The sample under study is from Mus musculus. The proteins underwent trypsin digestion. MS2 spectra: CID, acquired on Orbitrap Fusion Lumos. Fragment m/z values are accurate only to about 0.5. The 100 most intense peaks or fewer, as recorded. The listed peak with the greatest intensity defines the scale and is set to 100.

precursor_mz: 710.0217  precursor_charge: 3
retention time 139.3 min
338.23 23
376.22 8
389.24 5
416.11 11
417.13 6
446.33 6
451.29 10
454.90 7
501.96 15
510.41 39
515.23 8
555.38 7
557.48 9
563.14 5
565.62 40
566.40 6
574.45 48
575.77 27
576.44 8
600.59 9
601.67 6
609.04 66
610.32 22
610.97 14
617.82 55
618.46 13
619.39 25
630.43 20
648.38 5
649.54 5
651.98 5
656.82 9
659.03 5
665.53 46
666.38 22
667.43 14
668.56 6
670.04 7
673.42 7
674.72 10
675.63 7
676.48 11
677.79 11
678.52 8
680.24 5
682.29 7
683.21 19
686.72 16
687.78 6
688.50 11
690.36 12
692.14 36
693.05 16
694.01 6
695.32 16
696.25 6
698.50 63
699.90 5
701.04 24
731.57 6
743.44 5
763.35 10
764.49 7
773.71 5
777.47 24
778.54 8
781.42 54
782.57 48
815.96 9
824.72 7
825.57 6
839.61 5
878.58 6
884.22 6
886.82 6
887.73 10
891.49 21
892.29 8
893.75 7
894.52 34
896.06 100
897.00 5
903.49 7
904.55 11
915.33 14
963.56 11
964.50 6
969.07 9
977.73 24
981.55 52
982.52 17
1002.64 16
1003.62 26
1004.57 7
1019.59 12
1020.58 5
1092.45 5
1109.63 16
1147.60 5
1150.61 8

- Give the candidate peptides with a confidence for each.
  [TMT6plex]-AVDDFNQQSLDTNLYR 99%

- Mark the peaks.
  * 338.23 = y2
* 451.29 = y3
* 510.41 = b7++
* 555.38 = y9++
* 565.62 = b8-H2O++
* 574.45 = b8++
* 609.04 = b9-H2O++
* 617.82 = b9++
* 619.39 = y10++
* 630.43 = b4
* 648.38 = y5-H2O
* 665.53 = b10-H2O++
* 666.38 = y5
* 674.72 = b10++
* 676.48 = y11++
* 777.47 = b5
* 778.54 = b5 M+1
* 781.42 = y6
* 891.49 = b6
* 894.52 = y7
* 896.06 = b14++
* 963.56 = y8-H2O
* 977.73 = b15++
* 981.55 = y8
* 982.52 = y8 M+1
* 1019.59 = b7
* 1020.58 = b7 M+1
* 1109.63 = y9
* 1147.60 = b8